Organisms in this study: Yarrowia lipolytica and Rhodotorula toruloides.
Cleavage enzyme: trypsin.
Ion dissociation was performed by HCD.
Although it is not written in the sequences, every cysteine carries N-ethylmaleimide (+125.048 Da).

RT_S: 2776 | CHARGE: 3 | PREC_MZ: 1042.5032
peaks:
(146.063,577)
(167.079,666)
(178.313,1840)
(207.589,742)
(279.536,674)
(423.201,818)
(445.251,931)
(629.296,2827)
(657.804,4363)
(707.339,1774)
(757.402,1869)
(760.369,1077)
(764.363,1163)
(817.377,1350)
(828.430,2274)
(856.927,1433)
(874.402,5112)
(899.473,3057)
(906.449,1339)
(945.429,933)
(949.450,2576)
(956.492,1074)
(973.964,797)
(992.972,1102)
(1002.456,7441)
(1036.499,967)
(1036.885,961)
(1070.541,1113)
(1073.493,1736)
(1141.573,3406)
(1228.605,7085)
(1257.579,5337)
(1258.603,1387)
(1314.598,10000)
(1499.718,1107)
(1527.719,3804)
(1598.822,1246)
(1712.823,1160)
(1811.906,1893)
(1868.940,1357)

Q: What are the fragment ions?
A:
y4+: 445.251
y14++: 629.296
y15++: 657.804
y16++: 707.339
b6+: 757.402
y7+: 760.369
y18++: 764.363
y8+: 817.377
b7+: 828.430
b19++: 856.927
y9+: 874.402
b8+: 899.473
b20++: 906.449
y10+: 945.429
y22++: 949.450
b9+: 956.492
y23++: 992.972
y11+: 1002.456
parent-H2O+++: 1036.499
b11+: 1070.541
y12+: 1073.493
b12+: 1141.573
b13+: 1228.605
y14+: 1257.579
y15+: 1314.598
b16+: 1499.718
y18+: 1527.719
b19+: 1712.823
b20+: 1811.906
b21+: 1868.940

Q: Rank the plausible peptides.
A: RMVELQAAGGGASPSSVGGVGPSAGAGGGEEAAQR
Confidence: 0.99

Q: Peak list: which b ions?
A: b6, b7, b8, b9, b11, b12, b13, b16, b19, b20 and b21.

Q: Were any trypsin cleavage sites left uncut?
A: 1 found, after R1.